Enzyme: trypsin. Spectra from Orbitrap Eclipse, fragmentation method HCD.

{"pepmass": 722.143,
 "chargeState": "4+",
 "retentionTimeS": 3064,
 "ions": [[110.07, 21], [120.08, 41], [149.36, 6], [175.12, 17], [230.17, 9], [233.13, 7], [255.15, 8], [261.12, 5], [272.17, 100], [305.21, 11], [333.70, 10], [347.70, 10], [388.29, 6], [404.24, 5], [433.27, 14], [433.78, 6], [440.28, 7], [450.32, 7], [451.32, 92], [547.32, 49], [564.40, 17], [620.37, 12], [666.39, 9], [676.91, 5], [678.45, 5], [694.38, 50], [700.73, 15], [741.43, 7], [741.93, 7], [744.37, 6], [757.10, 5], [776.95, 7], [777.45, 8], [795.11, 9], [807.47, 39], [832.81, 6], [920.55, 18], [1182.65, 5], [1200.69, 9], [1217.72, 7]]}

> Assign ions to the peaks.
imm(H) at 110.07, imm(F) at 120.08, whole tag at 305.21, b1 at 433.27, y1 at 451.32, b2 at 547.32, y2 at 564.40, a3 at 666.39, y3 at 678.45, b3 at 694.38, b4 at 807.47, b5 at 920.55, b7 at 1182.65, y8-NH3 at 1200.69, y8 at 1217.72

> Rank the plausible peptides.
1. [TMTpro]-QNFLLFDM[Oxidation]TTHPLTNNNIK[TMTpro] - 99%

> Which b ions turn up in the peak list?
b1, b2, b3, b4, b5 and b7.

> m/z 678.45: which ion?
Peak m/z 678.45 -> y3: the last 3 residues (NIK), charge 1+.